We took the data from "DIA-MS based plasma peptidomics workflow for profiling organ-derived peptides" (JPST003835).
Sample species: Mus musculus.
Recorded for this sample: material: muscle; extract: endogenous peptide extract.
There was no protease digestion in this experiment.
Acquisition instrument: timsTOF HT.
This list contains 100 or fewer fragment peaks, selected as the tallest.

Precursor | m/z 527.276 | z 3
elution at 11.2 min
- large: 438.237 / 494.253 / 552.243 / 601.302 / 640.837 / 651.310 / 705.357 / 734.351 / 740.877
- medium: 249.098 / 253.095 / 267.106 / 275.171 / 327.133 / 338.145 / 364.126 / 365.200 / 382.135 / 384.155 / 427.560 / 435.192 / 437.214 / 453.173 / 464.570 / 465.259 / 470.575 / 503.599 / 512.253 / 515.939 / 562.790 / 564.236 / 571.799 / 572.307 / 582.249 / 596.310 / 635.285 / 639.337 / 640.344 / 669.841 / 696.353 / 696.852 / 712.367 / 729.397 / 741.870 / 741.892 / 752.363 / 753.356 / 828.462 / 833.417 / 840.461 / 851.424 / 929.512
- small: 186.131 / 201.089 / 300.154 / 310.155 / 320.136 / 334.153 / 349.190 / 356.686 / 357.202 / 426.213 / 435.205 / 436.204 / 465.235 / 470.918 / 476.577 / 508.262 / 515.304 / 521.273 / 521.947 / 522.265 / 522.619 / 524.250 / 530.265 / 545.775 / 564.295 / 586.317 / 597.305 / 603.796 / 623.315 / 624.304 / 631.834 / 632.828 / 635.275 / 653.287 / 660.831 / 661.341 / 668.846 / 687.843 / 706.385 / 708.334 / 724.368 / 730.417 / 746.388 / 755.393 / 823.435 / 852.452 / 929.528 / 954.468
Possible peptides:
  VAEHDVTVKYYGKA (firm, 99%)
Formula: C72H110N18O22
Share of listed intensity explained: 71%
Organism: Mus musculus
Explained peaks:
m/z 494.25: y13 3+
m/z 640.84: y11 2+
m/z 601.30: y5
m/z 734.35: b7-H2O
m/z 705.36: y12 2+
m/z 552.24: b5
m/z 438.24: y4
m/z 740.88: y13 2+
m/z 651.31: b6
m/z 729.40: y6
m/z 453.17: AEHD internal
m/z 365.20: y6 2+
m/z 696.85: y12-NH3 2+
m/z 696.35: y12-H2O 2+
m/z 752.36: b7
m/z 275.17: y3
m/z 512.25: KYYG internal
m/z 470.58: y12 3+
m/z 851.42: b8
m/z 562.79: b10-H2O 2+
m/z 338.15: AEH internal
m/z 382.14: EHD internal
m/z 572.31: y10 2+
m/z 364.13: EHD-H2O internal
m/z 571.80: b10 2+
m/z 833.42: b8-H2O
m/z 465.26: y8 2+
m/z 327.13: YY internal
m/z 437.21: b4
m/z 929.51: y8
m/z 427.56: y11 3+
m/z 384.16: YYG internal
m/z 253.10: HD internal
m/z 712.37: y6-NH3
m/z 828.46: y7
m/z 524.25: a5
m/z 623.32: a6
m/z 349.19: YGK internal
m/z 300.15: b3
m/z 823.44: a8
m/z 724.37: a7
m/z 356.69: y6-NH3 2+
m/z 521.27: precursor-H2O 3+
m/z 631.83: y11-H2O 2+
m/z 320.14: AEH-H2O internal
m/z 201.09: AE internal
m/z 426.21: b8 2+